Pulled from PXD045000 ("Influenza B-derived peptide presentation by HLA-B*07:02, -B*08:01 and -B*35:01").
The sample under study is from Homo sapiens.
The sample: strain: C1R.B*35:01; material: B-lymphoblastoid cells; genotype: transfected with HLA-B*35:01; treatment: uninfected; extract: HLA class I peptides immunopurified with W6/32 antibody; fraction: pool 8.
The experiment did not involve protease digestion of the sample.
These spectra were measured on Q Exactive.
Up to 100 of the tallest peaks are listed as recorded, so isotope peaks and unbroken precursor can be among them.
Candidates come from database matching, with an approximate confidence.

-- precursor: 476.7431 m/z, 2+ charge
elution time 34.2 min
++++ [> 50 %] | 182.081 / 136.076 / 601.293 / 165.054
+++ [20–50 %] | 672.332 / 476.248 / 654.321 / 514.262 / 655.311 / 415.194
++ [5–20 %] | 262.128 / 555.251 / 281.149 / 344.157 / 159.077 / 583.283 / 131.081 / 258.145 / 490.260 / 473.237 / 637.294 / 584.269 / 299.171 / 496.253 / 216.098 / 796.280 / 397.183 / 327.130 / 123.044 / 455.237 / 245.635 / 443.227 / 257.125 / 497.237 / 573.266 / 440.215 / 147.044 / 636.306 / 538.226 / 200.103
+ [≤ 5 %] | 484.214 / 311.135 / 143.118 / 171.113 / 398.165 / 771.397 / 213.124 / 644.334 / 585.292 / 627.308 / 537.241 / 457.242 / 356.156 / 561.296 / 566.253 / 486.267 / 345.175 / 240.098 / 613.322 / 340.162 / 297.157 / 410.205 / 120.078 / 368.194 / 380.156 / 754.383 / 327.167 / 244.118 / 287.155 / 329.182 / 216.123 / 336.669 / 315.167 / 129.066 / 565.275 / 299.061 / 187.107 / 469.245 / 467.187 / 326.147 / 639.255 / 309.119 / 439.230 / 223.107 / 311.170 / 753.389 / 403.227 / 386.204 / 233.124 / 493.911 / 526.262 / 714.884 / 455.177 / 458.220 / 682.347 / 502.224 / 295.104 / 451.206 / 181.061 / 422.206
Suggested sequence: SAVSQQAVY
Reliability: 0.99
Molecular formula: C41H65N11O15
Bonds covered: 7 of 8
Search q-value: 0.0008
Protein: Protein TALPID3 (KIAA0586, Q9BVV6)
Residues: 1304-1312
Residues whose order the peaks leave open: S1-A2
Matched peaks:
182.08 → y1
281.15 → y2
159.08 → b2
258.15 → b3
345.18 → b4
473.24 → b5
601.29 → b6
672.33 → b7
771.40 → b8
327.17 → b4-H2O
583.28 → b6-H2O
584.27 → b6-NH3
654.32 → b7-H2O
655.31 → b7-NH3
753.39 → b8-H2O
754.38 → b8-NH3
131.08 → a2
644.33 → a7
143.12 → internal AV-CO
171.11 → internal AV
187.11 → internal VS
200.10 → internal QA
216.10 → internal SQ
257.13 → internal QQ
297.16 → internal VSQ-H2O
299.17 → internal QAV
315.17 → internal VSQ
326.15 → internal SQQ-H2O
344.16 → internal SQQ
386.20 → internal AVSQ
415.19 → internal SQQA
443.23 → internal VSQQ
136.08 → immonium Y